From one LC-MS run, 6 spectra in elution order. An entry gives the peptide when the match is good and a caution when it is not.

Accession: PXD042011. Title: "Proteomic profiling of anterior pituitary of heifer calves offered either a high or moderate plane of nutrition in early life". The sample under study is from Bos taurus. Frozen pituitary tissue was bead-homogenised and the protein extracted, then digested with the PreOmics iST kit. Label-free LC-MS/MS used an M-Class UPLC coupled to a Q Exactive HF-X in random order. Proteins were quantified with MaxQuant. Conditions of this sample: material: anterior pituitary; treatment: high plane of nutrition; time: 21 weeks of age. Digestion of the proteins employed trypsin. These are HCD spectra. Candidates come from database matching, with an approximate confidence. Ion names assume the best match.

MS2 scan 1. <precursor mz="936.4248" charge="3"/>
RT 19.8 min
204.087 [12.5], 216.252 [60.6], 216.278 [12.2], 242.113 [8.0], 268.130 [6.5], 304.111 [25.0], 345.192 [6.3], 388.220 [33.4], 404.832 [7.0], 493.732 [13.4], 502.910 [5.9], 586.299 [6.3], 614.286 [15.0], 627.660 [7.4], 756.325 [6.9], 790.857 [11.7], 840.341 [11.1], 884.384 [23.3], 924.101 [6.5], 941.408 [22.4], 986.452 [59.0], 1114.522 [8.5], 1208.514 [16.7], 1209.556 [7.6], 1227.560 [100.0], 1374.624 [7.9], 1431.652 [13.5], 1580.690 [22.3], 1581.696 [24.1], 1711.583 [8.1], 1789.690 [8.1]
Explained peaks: 388.220 is y4, 986.452 is y10, 493.732 is y10²⁺, 1114.522 is y12, 1227.560 is y13, 614.286 is y13²⁺, 1374.624 is y14, 1431.652 is y15, 756.325 is b8, 884.384 is b9, 941.408 is b10, 1208.514 is b13, 1580.690 is b17, 790.857 is b17²⁺, 1209.556 is y13-H2O, 242.113 is int P(ox)GA, 268.130 is int GPP(ox), 1581.696 is b17 iso1
Candidate sequences:
- GGP(ox)GERGEQGPP(ox)GPAGFP(ox)GAP(ox)GQNGEP(ox)GAK (prob. 35%)
- other (prob. 65%)

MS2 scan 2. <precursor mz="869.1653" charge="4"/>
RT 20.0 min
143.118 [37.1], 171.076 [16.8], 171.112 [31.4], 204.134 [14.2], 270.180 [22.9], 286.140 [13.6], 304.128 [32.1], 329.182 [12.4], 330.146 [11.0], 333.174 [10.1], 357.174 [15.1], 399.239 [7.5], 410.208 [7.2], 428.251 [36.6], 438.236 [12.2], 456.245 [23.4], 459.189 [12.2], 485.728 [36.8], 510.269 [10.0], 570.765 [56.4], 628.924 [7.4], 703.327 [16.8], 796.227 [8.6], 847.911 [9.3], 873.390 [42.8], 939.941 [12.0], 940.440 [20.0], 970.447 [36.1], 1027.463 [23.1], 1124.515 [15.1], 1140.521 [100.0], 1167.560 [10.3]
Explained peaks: 204.134 is y2, 333.174 is y3, 703.327 is y7, 873.390 is y9, 970.447 is y10, 485.728 is y10²⁺, 1027.463 is y11, 1140.521 is y12, 570.765 is y12²⁺, 171.112 is b2, 270.180 is b3, 456.245 is b5, 1167.560 is b26²⁺, 438.236 is b5-H2O, 143.118 is a2, 428.251 is a5, 171.076 is int P(ox)G, 286.140 is int VGE, 510.269 is int PGAVGQ
Candidate sequences:
- GLVGEP(ox)GPAGSKGESGNKGEPGAVGQP(ox)GPP(ox)GPSGEEGK (prob. 15%)
- GLVGEPGPAGSKGESGNKGEP(ox)GAVGQP(ox)GPP(ox)GPSGEEGK (prob. 15%)
- other (prob. 70%)

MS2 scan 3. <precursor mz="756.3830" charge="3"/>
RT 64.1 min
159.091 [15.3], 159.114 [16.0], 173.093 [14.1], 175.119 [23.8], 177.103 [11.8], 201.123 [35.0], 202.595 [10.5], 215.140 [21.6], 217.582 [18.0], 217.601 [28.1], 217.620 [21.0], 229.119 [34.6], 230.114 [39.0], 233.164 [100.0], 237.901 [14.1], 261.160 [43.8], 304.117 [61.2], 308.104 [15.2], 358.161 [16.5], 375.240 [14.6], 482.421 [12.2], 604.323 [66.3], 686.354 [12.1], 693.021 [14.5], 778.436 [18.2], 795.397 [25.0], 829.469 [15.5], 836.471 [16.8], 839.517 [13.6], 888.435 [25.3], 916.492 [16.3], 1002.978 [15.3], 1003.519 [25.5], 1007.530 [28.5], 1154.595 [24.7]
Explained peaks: 175.119 is y1, 604.323 is y5, 829.469 is y7, 916.492 is y8, 1003.519 is y9, 795.397 is y15²⁺, 888.435 is y16²⁺, 1002.978 is y18²⁺, 261.160 is b2, 233.164 is a2, 201.123 is int SL, 215.140 is int IT, 230.114 is int TQ, 159.091 is immonium W
Candidate sequences:
- FITQWGEASLESSPKPGQFR selected as M+2 (prob. 90%)
Mods: none; Theoretical neutral mass: 2264.1226 Da

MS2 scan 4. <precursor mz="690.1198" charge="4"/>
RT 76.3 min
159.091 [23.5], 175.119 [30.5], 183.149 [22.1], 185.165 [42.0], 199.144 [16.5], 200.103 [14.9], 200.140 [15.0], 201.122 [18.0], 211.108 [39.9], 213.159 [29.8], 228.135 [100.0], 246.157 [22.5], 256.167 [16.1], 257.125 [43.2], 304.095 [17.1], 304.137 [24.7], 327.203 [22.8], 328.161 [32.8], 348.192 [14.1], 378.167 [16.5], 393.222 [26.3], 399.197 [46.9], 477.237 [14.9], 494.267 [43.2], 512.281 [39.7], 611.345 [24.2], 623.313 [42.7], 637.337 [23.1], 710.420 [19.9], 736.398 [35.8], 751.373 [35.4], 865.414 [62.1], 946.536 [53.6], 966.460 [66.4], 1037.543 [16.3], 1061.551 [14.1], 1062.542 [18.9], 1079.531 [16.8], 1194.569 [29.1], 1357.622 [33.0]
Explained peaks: 637.337 is y6, 736.398 is y7, 946.536 is y9, 228.135 is b2, 327.203 is b3, 211.108 is b2-NH3, 200.140 is a2, 257.125 is int ANA, 328.161 is int ANAA, 348.192 is int LSF, 159.091 is immonium W
Candidate sequences:
- VQVLSFLWNHTQNKDPIVANAAYK selected as M+1 (prob. 90%)
Mods: none; Theoretical neutral mass: 2755.4446 Da

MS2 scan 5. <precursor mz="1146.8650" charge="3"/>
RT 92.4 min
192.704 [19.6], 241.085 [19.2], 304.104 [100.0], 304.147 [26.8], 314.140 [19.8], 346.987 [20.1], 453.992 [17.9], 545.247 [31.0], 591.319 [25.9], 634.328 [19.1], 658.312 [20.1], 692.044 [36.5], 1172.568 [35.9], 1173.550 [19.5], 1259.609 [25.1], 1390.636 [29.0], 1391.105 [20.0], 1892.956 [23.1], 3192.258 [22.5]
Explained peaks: 1172.568 is y10, 1259.609 is y11, 545.247 is b6, 658.312 is b7
Candidate sequences:
- GMEGAVLPVWSAHGEGYMAFSSPELQAQMEAR selected as M+2 (prob. 60%)
- other (prob. 40%)

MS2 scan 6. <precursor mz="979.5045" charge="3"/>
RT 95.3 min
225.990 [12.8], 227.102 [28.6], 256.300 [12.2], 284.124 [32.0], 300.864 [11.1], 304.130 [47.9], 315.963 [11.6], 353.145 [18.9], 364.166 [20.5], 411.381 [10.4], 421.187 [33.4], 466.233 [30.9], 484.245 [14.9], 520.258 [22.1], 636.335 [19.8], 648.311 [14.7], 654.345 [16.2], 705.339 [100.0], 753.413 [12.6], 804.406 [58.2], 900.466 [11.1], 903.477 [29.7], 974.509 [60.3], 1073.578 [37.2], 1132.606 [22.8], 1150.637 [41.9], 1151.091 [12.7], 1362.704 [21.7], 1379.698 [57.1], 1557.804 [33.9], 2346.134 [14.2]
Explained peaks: 364.166 is y3, 421.187 is y4, 520.258 is y5, 648.311 is y6, 705.339 is y7, 804.406 is y8, 903.477 is y9, 974.509 is y10, 1073.578 is y11, 1379.698 is b13, 227.102 is int PE, 284.124 is int PEG, 484.245 is int PEGSL
Candidate sequences:
- NDPPTLHGITFSVPEGSLVAVVGQVGC(cam)GK selected as M+1 (prob. 90%)
Mods: carbamidomethylation on C27; Theoretical neutral mass: 2934.4909 Da